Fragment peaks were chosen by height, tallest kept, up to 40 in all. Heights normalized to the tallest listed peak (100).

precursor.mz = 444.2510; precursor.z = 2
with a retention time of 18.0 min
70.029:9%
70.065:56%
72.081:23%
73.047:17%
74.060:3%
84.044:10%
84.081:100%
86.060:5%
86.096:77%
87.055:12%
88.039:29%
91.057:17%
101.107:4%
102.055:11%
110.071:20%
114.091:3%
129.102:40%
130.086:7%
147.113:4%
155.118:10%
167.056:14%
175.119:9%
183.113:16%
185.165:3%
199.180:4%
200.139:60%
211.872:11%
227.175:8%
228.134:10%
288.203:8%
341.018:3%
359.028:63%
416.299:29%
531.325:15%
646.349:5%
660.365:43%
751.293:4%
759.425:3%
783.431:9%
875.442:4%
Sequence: NLEDIRK (60%)
Neutral mass: 886.487 Da
Fragment annotation: 84.044 immonium E-H2O; 84.081 immonium K-NH3; 86.096 immonium L/I; 87.055 a1; 88.039 immonium D; 101.107 immonium K; 102.055 immonium E; 129.102 y1-H2O; 130.086 y1-NH3; 147.113 y1; 200.139 a2; 228.134 b2; 416.299 y3; 531.325 y4; 660.365 y5

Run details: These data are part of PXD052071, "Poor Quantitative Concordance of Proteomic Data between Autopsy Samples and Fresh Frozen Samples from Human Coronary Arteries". Organism: Homo sapiens. Conditions of this sample: material: left anterior descending coronary artery, proximal segment. The sample was digested using trypsin. Instrument used: Q Exactive HF. Fragmentation used: HCD.